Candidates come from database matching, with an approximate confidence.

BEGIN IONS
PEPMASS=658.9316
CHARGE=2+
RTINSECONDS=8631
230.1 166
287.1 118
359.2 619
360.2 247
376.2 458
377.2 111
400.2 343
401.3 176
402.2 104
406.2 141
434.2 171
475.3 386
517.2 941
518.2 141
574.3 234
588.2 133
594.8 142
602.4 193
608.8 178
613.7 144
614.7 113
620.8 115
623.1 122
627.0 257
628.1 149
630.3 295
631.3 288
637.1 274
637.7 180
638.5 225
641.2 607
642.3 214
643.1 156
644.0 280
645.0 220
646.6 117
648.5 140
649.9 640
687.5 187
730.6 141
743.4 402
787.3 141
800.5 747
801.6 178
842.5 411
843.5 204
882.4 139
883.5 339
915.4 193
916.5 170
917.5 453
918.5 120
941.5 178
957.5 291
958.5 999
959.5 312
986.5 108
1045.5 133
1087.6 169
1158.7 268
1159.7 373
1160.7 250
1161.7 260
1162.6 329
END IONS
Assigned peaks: y1-NH3 = 359.2, y1 = 376.2, y1 iso1 = 377.2, b2 = 402.2, y2 = 475.3, b3 = 517.2, b3 iso1 = 518.2, y3 = 574.3, b4 = 630.3, precursor-H2O 2+ = 649.9, y4 = 687.5, b5 = 743.4, y5 = 800.5, y5 iso1 = 801.6, b6 = 842.5, b6 iso1 = 843.5, y6 = 915.4, b7 = 941.5, y7 = 986.5
Possible peptides:
#1 [+229.1629]-TADLLVVK[+229.1629]	secure, 99%
Modifications: a TMT 6/10/11-plex tag on the N-terminus and a TMT 6/10/11-plex tag on K8
Formula: C55[13C]8H111N11[15N]2O16
Monoisotopic mass: 1315.8481 Da
Explained intensity: 38%
Backbone bonds with an ion: 7 of 7
Protein match: Sodium-dependent noradrenaline transporter (Slc6a2, O55192)
Neutral mass: 1315.849 Da
Residues whose order the peaks leave open: none

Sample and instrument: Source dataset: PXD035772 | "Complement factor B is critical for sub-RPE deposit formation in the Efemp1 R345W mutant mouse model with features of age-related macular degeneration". Taxonomy: Mus musculus. Cleavage enzyme: trypsin. Fragmentation: CID; instrument: Orbitrap Fusion Lumos. Fragment m/z values are accurate only to about 0.5.